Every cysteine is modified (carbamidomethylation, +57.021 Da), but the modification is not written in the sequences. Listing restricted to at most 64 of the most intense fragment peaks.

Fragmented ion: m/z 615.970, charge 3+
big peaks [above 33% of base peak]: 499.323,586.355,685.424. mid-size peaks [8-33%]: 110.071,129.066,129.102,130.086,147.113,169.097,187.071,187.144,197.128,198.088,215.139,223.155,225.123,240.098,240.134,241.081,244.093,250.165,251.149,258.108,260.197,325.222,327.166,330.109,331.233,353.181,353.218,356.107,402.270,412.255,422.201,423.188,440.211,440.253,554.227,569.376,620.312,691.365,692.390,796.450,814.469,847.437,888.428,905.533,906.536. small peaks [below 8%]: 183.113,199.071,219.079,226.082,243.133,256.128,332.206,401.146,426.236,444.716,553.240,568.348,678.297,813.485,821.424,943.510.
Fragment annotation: y1 = 147.113; y2 = 260.197; y3 = 331.233; y4 = 402.270; y5 = 499.323; y5++ = 250.165; y6 = 586.355; y7 = 685.424; y8 = 814.469; y9 = 943.510; b2 = 243.133; y1-H2O = 129.102; y1-NH3 = 130.086; y6-H2O = 568.348; y8-H2O = 796.450; y12-H2O++ = 620.312; b2-H2O = 225.123; b3-H2O = 353.181; b4-H2O = 440.211; a2 = 215.139; int PA = 169.097; int AD = 187.071; int SM = 219.079; int QE-H2O = 240.098; int PAA = 240.134; int DQ = 244.093; int SPA = 256.128; int QE = 258.108; int SPAA = 327.166; int PAAI = 353.218
Peptide matches:
  ELQSMADQEQ[Deamidated]VSPAAIK, 55%
  ELQSMADQEQVSPAAIK picked at isotope +1, 30%
  ELQSMADQ[Deamidated]EQVSPAAIK, 10%
Protein: Pyrroline-5-carboxylate reductase 1, mitochondrial (PYCR1, P32322) | Organism: Homo sapiens

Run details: The material is from Homo sapiens. Protease for the digest: trypsin. Acquired with HCD fragmentation.